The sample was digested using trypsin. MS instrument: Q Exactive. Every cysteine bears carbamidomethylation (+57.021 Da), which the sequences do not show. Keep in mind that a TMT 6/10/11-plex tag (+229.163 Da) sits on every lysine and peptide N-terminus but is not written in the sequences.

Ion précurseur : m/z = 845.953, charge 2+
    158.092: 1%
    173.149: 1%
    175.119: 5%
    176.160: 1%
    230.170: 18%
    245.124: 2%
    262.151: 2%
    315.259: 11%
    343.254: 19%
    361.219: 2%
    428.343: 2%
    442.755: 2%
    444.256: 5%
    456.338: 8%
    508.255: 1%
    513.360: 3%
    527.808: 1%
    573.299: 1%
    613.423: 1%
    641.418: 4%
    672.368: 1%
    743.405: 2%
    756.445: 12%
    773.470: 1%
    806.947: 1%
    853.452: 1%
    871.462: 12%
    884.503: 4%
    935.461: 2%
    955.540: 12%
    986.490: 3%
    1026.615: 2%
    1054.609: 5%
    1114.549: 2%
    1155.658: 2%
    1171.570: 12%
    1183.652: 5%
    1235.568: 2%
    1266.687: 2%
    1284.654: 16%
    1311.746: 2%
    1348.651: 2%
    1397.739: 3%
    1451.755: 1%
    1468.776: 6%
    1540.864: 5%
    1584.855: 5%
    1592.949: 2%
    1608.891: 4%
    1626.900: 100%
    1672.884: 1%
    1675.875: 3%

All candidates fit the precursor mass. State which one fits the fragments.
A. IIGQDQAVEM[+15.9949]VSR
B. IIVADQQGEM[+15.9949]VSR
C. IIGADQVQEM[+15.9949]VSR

Result: A, IIGQDQAVEM[+15.9949]VSR. The matched b and y ions number 16 for A, 10 for B and 11 for C.

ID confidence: secure, 99%
Peak assignments:
ion	m/z
y1-NH3	158.092
y1	175.119
intact tag	230.170
y2-NH3	245.124
y2	262.151
a1	315.259
b1	343.254
y3	361.219
a2	428.343
y4-CH4SO	444.256
b2	456.338
y4	508.255
b3	513.360
y5-CH4SO	573.299
a4	613.423
b4	641.418
y6-CH4SO	672.368
y7-CH4SO	743.405
b5	756.445
y8-CH4SO	871.462
b6	884.503
y8	935.461
b7	955.540
y9-CH4SO	986.490
a8	1026.615
b8	1054.609
y10-CH4SO	1114.549
a9	1155.658
y11-CH4SO	1171.570
b9	1183.652
y11	1235.568
b10-CH4SO	1266.687
y12-CH4SO	1284.654
y12	1348.651